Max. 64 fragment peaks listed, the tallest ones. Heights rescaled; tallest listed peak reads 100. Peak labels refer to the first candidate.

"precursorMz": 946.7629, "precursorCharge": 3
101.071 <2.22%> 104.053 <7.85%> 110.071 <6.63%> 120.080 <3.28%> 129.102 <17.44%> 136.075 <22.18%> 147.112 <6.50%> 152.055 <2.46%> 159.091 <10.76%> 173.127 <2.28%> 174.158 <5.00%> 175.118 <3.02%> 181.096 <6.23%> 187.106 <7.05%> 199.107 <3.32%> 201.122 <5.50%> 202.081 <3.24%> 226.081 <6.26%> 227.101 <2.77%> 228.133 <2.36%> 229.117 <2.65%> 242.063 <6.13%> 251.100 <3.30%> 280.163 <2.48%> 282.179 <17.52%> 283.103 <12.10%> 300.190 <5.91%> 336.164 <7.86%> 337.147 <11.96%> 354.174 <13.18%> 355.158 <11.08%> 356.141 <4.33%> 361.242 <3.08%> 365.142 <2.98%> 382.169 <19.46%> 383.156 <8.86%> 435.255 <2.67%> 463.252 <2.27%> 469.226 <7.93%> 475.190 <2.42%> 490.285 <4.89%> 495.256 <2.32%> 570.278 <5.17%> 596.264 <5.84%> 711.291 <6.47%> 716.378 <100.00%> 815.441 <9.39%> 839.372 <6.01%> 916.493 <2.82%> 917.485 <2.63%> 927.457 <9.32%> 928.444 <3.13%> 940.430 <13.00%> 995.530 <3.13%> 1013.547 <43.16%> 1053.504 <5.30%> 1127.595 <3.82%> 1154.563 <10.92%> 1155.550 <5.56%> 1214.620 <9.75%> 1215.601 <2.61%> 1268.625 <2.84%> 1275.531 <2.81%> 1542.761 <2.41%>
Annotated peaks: {"147.11": "y1", "361.24": "y3", "490.29": "y4", "716.38": "y6", "815.44": "y7", "916.49": "y8", "1013.55": "y9", "1127.60": "y10", "1214.62": "y11", "187.11": "b2", "300.19": "b3", "463.25": "b4", "839.37": "b8", "1275.53": "b12", "129.10": "y1-H2O", "995.53": "y9-H2O", "282.18": "b3-H2O", "435.26": "a4", "173.13": "SI-CO internal", "181.10": "PT-H2O internal", "199.11": "PT internal", "201.12": "SI internal", "202.08": "SN internal", "227.10": "PE internal", "251.10": "YS internal", "356.14": "PEE internal", "469.23": "PEEL internal", "570.28": "PEELT internal", "104.05": "imm M", "136.08": "imm Y"}
ID: VSIYSSSDDYTGMAM[Oxidation]SNPTVPEELTK - 0.70 / VSIYSSSDDYTGM[Oxidation]AMSNPTVPEELTK - 0.30
The peaks do not settle the modification site.
Source protein: Acetyltransferase RfbO, CysE/LacA/LpxA/NodL family (VC_0252, H9L4Q4)

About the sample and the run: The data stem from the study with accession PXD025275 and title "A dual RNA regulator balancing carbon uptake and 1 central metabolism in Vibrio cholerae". The sample comes from Vibrio cholerae O1 biovar El Tor str. N16961. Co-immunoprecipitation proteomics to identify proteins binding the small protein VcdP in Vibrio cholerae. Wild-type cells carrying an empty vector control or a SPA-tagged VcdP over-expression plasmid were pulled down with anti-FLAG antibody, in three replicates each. Conditions of this sample: material: cell lysate immunoprecipitate; genotype: wild type with empty vector control; treatment: anti-FLAG pull-down; medium: LB; time: mid-log phase. For digestion, trypsin was used. Mass spectrometer Q Exactive Plus, fragmentation HCD.